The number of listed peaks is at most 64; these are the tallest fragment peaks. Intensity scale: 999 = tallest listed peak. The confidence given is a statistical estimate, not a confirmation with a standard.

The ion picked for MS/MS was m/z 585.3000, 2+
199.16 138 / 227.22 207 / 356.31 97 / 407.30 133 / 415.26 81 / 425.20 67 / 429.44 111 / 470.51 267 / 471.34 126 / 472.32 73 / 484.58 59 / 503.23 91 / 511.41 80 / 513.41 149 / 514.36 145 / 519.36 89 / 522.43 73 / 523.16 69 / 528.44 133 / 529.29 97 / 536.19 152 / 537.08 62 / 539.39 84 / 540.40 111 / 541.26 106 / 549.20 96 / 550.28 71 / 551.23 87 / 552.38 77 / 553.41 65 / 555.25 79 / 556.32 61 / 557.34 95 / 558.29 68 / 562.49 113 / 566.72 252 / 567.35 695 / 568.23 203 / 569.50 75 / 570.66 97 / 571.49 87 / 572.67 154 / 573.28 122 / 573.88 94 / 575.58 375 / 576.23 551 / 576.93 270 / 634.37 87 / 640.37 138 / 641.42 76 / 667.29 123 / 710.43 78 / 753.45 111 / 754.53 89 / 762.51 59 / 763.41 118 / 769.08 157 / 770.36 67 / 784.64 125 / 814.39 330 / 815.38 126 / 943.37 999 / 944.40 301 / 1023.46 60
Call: ILEFMEPYK
Confidence: confident
Modifications: none | Elemental formula: C56H84N10O15S | Calculated mass: 1168.5838 Da | Matched intensity: 37% | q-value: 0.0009 | From protein: Beta-hexosaminidase bacterial type N-terminal domain-containing protein (A0A8W8HZ24) | Protein positions: 871-879 | Protein's organism: Magallana gigas | Observed mass: 1168.585 Da
Peak assignments:
a2: 199.16
b2: 227.22
b3: 356.31
y3: 407.30
b4: 503.23
y4: 536.19
y4 13C: 537.08
precursor-H2O 2+: 576.23
b5: 634.37
y5: 667.29
b6: 763.41
y6: 814.39
y6 13C: 815.38
y7: 943.37
y7 13C: 944.40
b8: 1023.46

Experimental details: The material is from Magallana gigas. The digesting enzyme was trypsin. The fragment scans are low resolution (about ±0.5 m/z).